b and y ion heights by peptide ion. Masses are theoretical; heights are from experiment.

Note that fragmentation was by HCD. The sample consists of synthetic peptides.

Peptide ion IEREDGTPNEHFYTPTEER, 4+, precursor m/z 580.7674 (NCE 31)
175.119 14 y1
243.134 5 b2
304.162 26 y2
316.156 46 y5^2+
322.156 6 b5^2+
350.667 3 b6^2+
366.680 4 y6^2+
399.235 4 b3
401.190 7 b7^2+
433.204 23 y3
507.232 7 y12^3+
528.278 4 b4
534.252 35 y4
590.275 11 y9^2+
631.305 100 y5
639.789 21 b11^2+
643.305 16 b5
654.796 3 y10^2+
693.312 6 y17^3+
700.326 43 b6
711.818 8 y11^2+
713.323 27 b12^2+
732.352 22 y6
736.326 18 y18^3+
760.344 73 y12^2+
794.855 18 b13^2+
801.374 37 b7
845.379 8 b14^2+
895.416 26 y7
1042.484 17 y8
1141.512 5 b10
1179.543 4 y9
1308.585 1 y10

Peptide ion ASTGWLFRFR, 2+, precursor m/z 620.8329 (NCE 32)
159.076 35 b2
175.119 100 y1
260.124 1 b3
317.146 14 b4
322.187 35 y2
369.724 10 y5^2+
462.764 20 y6^2+
478.288 8 y3
491.275 38 y7^2+
503.225 20 b5
533.777 8 b9^2+
541.798 73 y8^2+
585.314 56 y9^2+
616.309 13 b6
625.357 31 y4
738.441 27 y5
763.377 3 b7
919.478 32 b8
924.520 10 y6
981.542 14 y7
1066.547 42 b9
1082.589 6 y8

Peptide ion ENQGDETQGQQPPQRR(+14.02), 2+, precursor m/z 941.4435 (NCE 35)
189.135 14 y1
244.093 2 b2
372.151 3 b3
490.773 3 y8^2+
554.802 5 y9^2+
605.326 21 y10^2+
667.400 15 y5
669.847 100 y11^2+
727.361 5 y12^2+
755.871 8 y13^2+
795.458 2 y6
819.901 3 y14^2+
876.922 28 y15^2+
980.538 3 y8
1087.429 3 b10
1693.752 2 b15

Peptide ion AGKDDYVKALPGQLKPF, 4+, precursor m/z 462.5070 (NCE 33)
129.066 4 b2
166.086 17 y1
252.663 2 y4^2+
257.161 3 b3
263.139 100 y2
372.188 6 b4
391.234 21 y3
393.729 4 y7^2+
439.224 6 b8^2+
450.271 4 y8^2+
474.743 26 b9^2+
487.215 9 b5
504.318 15 y4
531.285 52 b10^2+
608.322 6 b12^2+
632.377 4 y5
650.278 15 b6
689.398 5 y6
749.346 26 b7
877.441 8 b8
948.479 5 b9
1061.563 5 b10

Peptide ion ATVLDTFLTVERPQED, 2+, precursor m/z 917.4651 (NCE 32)
134.045 1 y1
173.092 14 b2
272.160 20 b3
385.245 9 b4
391.146 3 y3
488.199 33 y4
500.271 8 b5
601.319 9 b6
644.300 40 y5
748.388 5 b7
773.342 48 y6
861.472 3 b8
872.411 45 y7
962.519 3 b9
973.458 100 y8
1086.543 74 y9
1233.611 40 y10
1334.659 33 y11
1346.731 14 b12
1449.686 39 y12
1562.770 16 y13